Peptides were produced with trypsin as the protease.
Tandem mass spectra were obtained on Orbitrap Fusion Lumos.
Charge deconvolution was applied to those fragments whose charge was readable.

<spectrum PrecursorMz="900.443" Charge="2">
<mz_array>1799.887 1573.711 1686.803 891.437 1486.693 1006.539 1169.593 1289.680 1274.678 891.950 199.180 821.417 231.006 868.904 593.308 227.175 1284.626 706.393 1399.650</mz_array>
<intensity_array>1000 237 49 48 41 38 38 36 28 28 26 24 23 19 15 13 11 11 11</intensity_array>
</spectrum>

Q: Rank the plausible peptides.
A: ILSSDDYGKDLTSVMR
Confidence: high
Also possible: none found

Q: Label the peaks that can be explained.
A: 1799.887 [parent], 1573.711 [y14], 1686.803 [y15], 891.437 [parent-H2O^2+], 1486.693 [y13], 1006.539 [y9], 1169.593 [y10], 199.180 [a2], 821.417 [y7], 593.308 [y5], 227.175 [b2], 1284.626 [y11], 706.393 [y6], 1399.650 [y12]

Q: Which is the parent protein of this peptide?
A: Spectrin beta chain, non-erythrocytic 1 (Sptbn1, Q62261), residues 660 to 675.

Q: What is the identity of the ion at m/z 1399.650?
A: The ion y12 accounts for m/z 1399.650: the last 12 residues (DDYGKDLTSVMR), charge 1+.

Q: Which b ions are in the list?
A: b2.